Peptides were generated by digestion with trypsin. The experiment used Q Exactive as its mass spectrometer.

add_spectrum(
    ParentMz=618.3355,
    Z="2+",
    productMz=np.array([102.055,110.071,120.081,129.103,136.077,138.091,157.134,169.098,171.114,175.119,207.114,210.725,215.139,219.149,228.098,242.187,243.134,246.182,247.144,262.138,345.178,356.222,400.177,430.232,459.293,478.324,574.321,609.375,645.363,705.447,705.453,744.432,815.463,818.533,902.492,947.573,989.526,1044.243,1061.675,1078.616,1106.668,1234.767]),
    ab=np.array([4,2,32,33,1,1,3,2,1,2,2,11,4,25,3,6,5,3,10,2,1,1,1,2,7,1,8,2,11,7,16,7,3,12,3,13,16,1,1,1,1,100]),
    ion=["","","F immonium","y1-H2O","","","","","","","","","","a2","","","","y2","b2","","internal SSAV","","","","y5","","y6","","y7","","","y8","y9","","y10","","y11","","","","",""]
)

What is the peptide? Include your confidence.
VFSSAVAN(deam)GGVVK [near certain, 99%]

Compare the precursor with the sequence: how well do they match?
Theoretical m/z = 618.3352, thus error = +0.6 ppm.